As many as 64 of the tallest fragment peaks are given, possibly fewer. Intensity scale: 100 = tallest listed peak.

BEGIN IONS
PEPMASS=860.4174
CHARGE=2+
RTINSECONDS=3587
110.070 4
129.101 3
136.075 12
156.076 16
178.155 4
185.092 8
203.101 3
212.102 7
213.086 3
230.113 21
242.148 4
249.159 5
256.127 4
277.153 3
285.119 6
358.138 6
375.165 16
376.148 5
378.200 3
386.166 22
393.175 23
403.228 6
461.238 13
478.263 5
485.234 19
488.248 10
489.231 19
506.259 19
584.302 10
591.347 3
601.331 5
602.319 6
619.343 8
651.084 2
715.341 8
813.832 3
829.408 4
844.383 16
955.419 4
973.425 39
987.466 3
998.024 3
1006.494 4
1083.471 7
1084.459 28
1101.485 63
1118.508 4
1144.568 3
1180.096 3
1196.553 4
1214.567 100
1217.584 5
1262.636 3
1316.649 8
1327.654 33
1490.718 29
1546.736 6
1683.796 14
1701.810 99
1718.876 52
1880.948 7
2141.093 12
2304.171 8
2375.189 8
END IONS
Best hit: QTYIIQEEMVVTEH (prob. 0.99)
Modifications: none
Formula: C75H118N18O26S
Cleavages seen: 12 of 13
From protein: Integral membrane protein 2C (ITM2C, A2VDN0)
Precursor neutral mass: 1718.820 Da
Peak assignments: 110.070 is Imm-H | 136.075 is Imm-Y | 156.076 is y1 | 212.102 is b2-H2O | 213.086 is b2-NH3 | 230.113 is b2 | 242.148 is int. IQ | 249.159 is int. YI-CO | 277.153 is int. YI | 285.119 is y2 | 375.165 is b3-H2O | 376.148 is b3-NH3 | 378.200 is int. TYI | 386.166 is y3 | 393.175 is b3 | 478.263 is a4 | 485.234 is y4 | 488.248 is b4-H2O | 489.231 is b4-NH3 | 506.259 is b4 | 584.302 is y5 | 591.347 is a5 | 601.331 is b5-H2O | 602.319 is b5-NH3 | 619.343 is b5 | 715.341 is y6 | 844.383 is y7 | 955.419 is y8-H2O | 973.425 is y8 | 987.466 is b8-H2O | 1083.471 is y9-H2O | 1084.459 is y9-NH3 | 1101.485 is y9 | 1118.508 is b9-H2O | 1196.553 is y10-H2O | 1214.567 is y10 | 1217.584 is b10-H2O | 1316.649 is b11-H2O | 1327.654 is y11 | 1490.718 is y12 | 1546.736 is b13-H2O

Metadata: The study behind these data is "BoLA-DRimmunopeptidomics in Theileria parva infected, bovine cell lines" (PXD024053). Sample species: Bos taurus. The peptides were analyzed without enzymatic digestion.